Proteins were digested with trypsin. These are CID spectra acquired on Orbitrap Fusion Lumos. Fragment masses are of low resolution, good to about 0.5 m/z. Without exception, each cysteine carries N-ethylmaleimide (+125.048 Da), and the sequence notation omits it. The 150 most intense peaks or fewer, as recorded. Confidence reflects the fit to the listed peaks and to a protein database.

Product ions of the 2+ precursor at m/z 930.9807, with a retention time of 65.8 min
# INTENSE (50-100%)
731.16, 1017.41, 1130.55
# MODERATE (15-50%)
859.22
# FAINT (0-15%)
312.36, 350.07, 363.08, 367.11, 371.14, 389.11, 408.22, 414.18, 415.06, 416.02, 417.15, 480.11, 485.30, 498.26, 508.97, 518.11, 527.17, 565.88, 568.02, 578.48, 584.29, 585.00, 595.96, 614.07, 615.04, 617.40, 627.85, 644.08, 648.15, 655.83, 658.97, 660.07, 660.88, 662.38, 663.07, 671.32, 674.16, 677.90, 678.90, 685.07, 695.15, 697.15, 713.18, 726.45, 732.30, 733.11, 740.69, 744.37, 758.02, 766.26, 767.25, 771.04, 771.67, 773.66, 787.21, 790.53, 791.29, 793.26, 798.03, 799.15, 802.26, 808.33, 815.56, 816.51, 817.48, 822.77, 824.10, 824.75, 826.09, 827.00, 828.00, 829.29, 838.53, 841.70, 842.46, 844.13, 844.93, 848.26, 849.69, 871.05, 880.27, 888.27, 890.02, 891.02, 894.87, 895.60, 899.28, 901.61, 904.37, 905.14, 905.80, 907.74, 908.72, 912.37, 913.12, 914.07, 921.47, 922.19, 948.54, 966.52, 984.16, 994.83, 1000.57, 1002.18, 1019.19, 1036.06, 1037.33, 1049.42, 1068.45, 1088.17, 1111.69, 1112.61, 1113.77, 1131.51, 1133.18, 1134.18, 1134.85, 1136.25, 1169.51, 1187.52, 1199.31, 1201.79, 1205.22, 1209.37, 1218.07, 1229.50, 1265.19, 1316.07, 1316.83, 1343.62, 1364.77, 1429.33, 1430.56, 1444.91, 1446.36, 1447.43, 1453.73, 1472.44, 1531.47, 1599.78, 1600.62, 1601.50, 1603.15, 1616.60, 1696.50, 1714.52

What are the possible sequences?
ESISQSVISAQGGVEELK
Posterior probability: 0.99

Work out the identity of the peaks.
518.11 [y4]; 527.17 [b5-H2O]; 614.07 [b6-H2O]; 674.16 [y6]; 713.18 [b7-H2O or y7-H2O]; 731.16 [y7 or b7]; 826.09 [b8-H2O]; 827.00 [b8-H2O isotope]; 844.13 [b8]; 859.22 [y8]; 912.37 [y9-H2O]; 1017.41 [y10]; 1130.55 [y11]; 1131.51 [y11 isotope]; 1187.52 [b12]; 1229.50 [y12]; 1343.62 [b14]; 1472.44 [b15]; 1601.50 [b16]; 1714.52 [b17]

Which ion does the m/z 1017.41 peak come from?
What appears at m/z 1017.41 is y10, namely the last 10 residues (SAQGGVEELK), charge 1+.

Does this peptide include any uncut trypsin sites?
There are none.